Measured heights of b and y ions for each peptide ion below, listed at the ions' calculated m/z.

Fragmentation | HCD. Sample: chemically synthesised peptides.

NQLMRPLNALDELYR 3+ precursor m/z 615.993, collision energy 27
• mz 175.119 intens 1 = y1+
• mz 243.109 intens 22 = b2+
• mz 338.182 intens 2 = y2+
• mz 348.172 intens 1 = y5++
• mz 356.193 intens 7 = b3+
• mz 404.714 intens 2 = y6++
• mz 440.232 intens 1 = y7++
• mz 451.266 intens 4 = y3+
• mz 484.261 intens 2 = b8++
• mz 487.233 intens 1 = b4+
• mz 519.779 intens 7 = b9++
• mz 576.321 intens 1 = b10++
• mz 580.309 intens 9 = y4+
• mz 602.322 intens 2 = y10++
• mz 643.334 intens 2 = b5+
• mz 680.373 intens 10 = y11++
• mz 695.336 intens 30 = y5+
• mz 745.893 intens 51 = y12++
• mz 802.435 intens 100 = y13++
• mz 808.420 intens 11 = y6+
• mz 836.430 intens 1 = b14++
• mz 853.471 intens 1 = b7+
• mz 866.464 intens 2 = y14++
• mz 879.457 intens 4 = y7+
• mz 967.514 intens 1 = b8+
• mz 993.500 intens 3 = y8+
• mz 1038.551 intens 2 = b9+
• mz 1203.637 intens 1 = y10+

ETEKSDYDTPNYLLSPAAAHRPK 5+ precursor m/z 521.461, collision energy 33
• mz 147.113 intens 12 = y1+
• mz 231.098 intens 3 = b2+
• mz 244.166 intens 9 = y2+
• mz 269.166 intens 2 = y4++
• mz 283.168 intens 5 = y8+++
• mz 312.179 intens 2 = y9+++
• mz 340.204 intens 7 = y6++
• mz 375.722 intens 8 = y7++
• mz 400.267 intens 7 = y3+
• mz 424.248 intens 100 = y8++
• mz 467.764 intens 52 = y9++
• mz 512.288 intens 10 = y14+++
• mz 524.307 intens 59 = y10++
• mz 535.220 intens 5 = b9++
• mz 537.326 intens 17 = y4+
• mz 580.849 intens 12 = y11++
• mz 608.363 intens 15 = y5+
• mz 662.380 intens 5 = y12++
• mz 679.400 intens 22 = y6+
• mz 719.402 intens 4 = y13++
• mz 750.437 intens 15 = y7+
• mz 847.490 intens 18 = y8+
• mz 934.522 intens 6 = y9+
• mz 968.384 intens 5 = b8+
• mz 1069.432 intens 12 = b9+
• mz 1280.528 intens 5 = b11+

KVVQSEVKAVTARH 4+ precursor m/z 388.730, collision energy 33
• mz 156.077 intens 99 = y1+
• mz 192.111 intens 4 = y3++
• mz 195.115 intens 4 = y5+++
• mz 228.171 intens 26 = b2+
• mz 242.635 intens 20 = y4++
• mz 261.493 intens 3 = y7+++
• mz 292.169 intens 8 = y5++
• mz 294.515 intens 15 = y8+++
• mz 312.178 intens 15 = y2+
• mz 327.239 intens 30 = b3+
• mz 327.688 intens 13 = y6++
• mz 366.540 intens 3 = y10+++
• mz 383.215 intens 62 = y3+
• mz 391.735 intens 56 = y7++
• mz 409.226 intens 1 = y11+++
• mz 441.269 intens 24 = y8++
• mz 455.298 intens 5 = b4+
• mz 484.263 intens 100 = y4+
• mz 505.791 intens 5 = y9++
• mz 542.330 intens 5 = b5+
• mz 549.307 intens 43 = y10++
• mz 583.331 intens 49 = y5+
• mz 585.348 intens 4 = b11++
• mz 613.336 intens 22 = y11++
• mz 654.368 intens 93 = y6+
• mz 662.870 intens 9 = y12++
• mz 671.372 intens 6 = b6+
• mz 770.441 intens 5 = b7+
• mz 782.463 intens 24 = y7+
• mz 881.532 intens 8 = y8+
• mz 898.536 intens 1 = b8+
• mz 1010.574 intens 2 = y9+
• mz 1097.606 intens 3 = y10+

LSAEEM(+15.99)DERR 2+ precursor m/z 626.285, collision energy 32
• mz 175.119 intens 93 = y1+
• mz 201.123 intens 35 = b2+
• mz 272.160 intens 7 = b3+
• mz 331.220 intens 100 = y2+
• mz 361.666 intens 31 = y5++
• mz 401.203 intens 24 = b4+
• mz 426.187 intens 41 = y6++
• mz 460.263 intens 100 = y3+
• mz 490.709 intens 11 = y7++
• mz 526.227 intens 34 = y8++
• mz 530.246 intens 14 = b5+
• mz 569.743 intens 41 = y9++
• mz 575.290 intens 11 = y4+
• mz 677.281 intens 3 = b6+
• mz 722.325 intens 3 = y5+
• mz 792.308 intens 21 = b7+
• mz 921.351 intens 9 = b8+
• mz 980.410 intens 3 = y7+
• mz 1051.447 intens 3 = y8+
• mz 1077.452 intens 20 = b9+

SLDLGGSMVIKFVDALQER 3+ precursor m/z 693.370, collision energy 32
• mz 175.119 intens 39 = y1+
• mz 201.123 intens 84 = b2+
• mz 304.162 intens 7 = y2+
• mz 316.150 intens 77 = b3+
• mz 553.304 intens 15 = y9++
• mz 609.846 intens 8 = y10++
• mz 616.341 intens 57 = y5+
• mz 674.371 intens 6 = b13++
• mz 724.900 intens 8 = y12++
• mz 731.368 intens 38 = y6+
• mz 768.416 intens 8 = y13++
• mz 796.927 intens 14 = y14++
• mz 825.438 intens 85 = y15++
• mz 830.437 intens 35 = y7+
• mz 881.980 intens 36 = y16++
• mz 939.493 intens 100 = y17++
• mz 977.505 intens 76 = y8+
• mz 1105.600 intens 63 = y9+
• mz 1218.684 intens 52 = y10+
• mz 1317.753 intens 10 = y11+
• mz 1649.868 intens 6 = y15+